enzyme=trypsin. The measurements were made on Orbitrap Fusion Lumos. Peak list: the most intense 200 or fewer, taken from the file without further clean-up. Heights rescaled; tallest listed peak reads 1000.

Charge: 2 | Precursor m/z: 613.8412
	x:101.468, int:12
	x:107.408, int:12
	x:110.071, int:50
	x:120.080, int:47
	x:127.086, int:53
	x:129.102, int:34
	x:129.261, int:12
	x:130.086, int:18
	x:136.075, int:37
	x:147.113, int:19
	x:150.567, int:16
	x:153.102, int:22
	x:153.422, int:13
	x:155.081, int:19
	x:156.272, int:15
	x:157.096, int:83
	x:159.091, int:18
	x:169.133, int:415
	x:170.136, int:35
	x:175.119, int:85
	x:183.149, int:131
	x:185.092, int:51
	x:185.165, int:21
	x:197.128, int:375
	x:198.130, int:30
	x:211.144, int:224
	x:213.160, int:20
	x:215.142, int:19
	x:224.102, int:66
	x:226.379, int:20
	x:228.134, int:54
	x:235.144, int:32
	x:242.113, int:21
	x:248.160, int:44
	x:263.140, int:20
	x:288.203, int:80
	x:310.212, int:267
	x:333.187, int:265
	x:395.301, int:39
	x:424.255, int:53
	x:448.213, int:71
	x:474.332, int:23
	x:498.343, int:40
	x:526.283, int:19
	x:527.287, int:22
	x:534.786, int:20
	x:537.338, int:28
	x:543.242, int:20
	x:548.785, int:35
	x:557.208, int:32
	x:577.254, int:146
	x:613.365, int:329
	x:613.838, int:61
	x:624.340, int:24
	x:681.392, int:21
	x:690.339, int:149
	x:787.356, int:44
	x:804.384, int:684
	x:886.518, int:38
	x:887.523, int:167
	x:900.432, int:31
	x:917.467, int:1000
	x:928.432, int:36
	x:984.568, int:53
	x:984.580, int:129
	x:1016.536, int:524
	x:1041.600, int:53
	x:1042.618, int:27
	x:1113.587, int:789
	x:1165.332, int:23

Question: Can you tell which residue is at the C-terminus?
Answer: Arginine (R).

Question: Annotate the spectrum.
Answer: 175.12 = y1+ | 333.19 = y3+ | 448.21 = y4+ | 577.25 = y5+ | 690.34 = y6+ | 804.38 = y7+ | 917.47 = y8+ | 1016.54 = y9+ | 1113.59 = y10+ | 211.14 = b2+ | 310.21 = b3+ | 537.34 = b5+ | 787.36 = y7-NH3+ | 548.79 = y10-NH3++ | 183.15 = a2+ | 613.84 = parent++ | 169.13 = PV-CO internal | 185.17 = VI-CO internal | 197.13 = PV internal | 213.16 = VI internal | 228.13 = IN internal | 424.26 = PVIN internal | 170.14 = PV-CO internal isotope | 198.13 = PV internal isotope

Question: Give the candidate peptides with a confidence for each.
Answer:
1. IPVINLEDGTR	99%

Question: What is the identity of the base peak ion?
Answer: The ion y8+ accounts for m/z 917.467: the last 8 residues (INLEDGTR), charge 1+.

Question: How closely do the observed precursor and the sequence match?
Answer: Expected m/z 613.8406; deviation +1.0 ppm.